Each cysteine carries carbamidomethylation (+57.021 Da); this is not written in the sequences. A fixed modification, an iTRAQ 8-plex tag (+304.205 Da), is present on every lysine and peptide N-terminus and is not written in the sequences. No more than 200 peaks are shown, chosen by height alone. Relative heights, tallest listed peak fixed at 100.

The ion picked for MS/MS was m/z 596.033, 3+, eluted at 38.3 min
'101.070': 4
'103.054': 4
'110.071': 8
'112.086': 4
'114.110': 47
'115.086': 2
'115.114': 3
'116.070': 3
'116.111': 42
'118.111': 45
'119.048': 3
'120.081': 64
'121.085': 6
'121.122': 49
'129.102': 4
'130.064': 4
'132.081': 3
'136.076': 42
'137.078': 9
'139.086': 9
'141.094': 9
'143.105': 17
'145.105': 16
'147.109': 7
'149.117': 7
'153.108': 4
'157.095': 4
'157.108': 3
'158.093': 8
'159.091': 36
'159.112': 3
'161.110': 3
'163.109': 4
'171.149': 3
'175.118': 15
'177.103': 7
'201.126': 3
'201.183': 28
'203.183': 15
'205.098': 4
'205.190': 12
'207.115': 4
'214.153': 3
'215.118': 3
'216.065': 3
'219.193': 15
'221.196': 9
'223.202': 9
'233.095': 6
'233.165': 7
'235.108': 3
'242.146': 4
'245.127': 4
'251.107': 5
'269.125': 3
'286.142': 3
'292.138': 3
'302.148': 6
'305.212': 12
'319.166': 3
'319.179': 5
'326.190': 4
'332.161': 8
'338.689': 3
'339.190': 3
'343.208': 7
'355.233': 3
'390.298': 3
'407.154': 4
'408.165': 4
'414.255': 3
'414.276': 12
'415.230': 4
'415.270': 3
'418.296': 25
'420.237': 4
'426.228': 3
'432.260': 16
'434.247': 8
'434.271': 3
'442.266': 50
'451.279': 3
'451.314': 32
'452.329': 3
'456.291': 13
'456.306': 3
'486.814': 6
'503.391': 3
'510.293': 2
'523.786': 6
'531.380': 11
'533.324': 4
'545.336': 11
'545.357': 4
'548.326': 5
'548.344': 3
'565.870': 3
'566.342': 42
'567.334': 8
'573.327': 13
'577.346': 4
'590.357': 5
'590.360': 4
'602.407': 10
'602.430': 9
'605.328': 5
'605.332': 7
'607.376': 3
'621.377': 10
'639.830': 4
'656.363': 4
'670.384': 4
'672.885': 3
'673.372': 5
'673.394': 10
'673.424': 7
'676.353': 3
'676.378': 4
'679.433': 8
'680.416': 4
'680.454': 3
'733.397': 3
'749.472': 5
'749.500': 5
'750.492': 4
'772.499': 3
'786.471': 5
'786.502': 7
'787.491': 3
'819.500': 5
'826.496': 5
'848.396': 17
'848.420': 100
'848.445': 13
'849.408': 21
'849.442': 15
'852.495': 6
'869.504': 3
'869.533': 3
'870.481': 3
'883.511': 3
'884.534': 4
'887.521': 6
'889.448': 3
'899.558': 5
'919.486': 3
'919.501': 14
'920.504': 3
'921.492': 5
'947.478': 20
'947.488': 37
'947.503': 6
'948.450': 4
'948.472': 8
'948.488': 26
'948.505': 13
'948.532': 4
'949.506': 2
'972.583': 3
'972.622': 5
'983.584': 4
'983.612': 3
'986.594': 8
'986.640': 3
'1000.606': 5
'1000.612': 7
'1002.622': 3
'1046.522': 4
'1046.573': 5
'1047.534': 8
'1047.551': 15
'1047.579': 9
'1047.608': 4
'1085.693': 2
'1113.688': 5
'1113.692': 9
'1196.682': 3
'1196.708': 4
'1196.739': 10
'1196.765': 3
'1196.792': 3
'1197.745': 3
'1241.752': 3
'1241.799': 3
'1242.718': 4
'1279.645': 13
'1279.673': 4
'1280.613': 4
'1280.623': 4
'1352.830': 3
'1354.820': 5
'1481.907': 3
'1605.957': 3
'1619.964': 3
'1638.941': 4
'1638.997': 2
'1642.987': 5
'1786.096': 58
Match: ERPLSLLQLLGSR (confidence 90%)
Chemical formula: C72[13C]7H140N23[15N]O22; Cleavages seen: 10 of 12; Neutral mass: 1785.077 Da; Stretches of unproven order: P3-L4, G11-S12
Peak identities: 175.12 = y1+, 319.17 = y3+, 432.26 = y4+, 545.34 = y5+, 673.39 = y6+, 786.47 = y7+, 899.56 = y8+, 986.59 = y9+, 1196.74 = y11+, 1352.83 = y12+, 434.25 = b1+, 590.36 = b2+, 887.52 = b5+, 1000.61 = b6+, 1113.69 = b7+, 1241.75 = b8+, 621.38 = b8++, 1354.82 = b9+, 157.11 = y1-H2O+, 158.09 = y1-NH3+, 245.13 = y2-NH3+, 302.15 = y3-NH3+, 415.23 = y4-NH3+, 656.36 = y6-NH3+, 573.33 = b2-NH3+, 670.38 = b3-NH3+, 869.50 = b5-H2O+, 870.48 = b5-NH3+, 983.58 = b6-NH3+, 548.34 = b7-H2O++, 1085.69 = a7+, 101.07 = imm. Q, 112.09 = imm. R-NH3, 305.21 = tag ion, 114.11 = reporter ion, 115.11 = reporter ion, 116.11 = reporter ion, 118.11 = reporter ion, 121.12 = reporter ion, 1197.75 = y11+ isotope
Apparently also in the isolation window: HYAGDVVYSVVGFIDK (4+), giving 451.31 = y1+, 566.34 = y2+, 605.33 = b2+, 826.50 = y4+, 848.42 = b5+, 883.51 = y5+, 947.49 = b6+

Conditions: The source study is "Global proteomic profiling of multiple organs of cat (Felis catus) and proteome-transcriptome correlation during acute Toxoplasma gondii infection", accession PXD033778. organism=Felis catus. Experimental condition: time: 7 days post-infection. Proteins were subjected to digestion with trypsin. The spectra were recorded on TripleTOF 5600.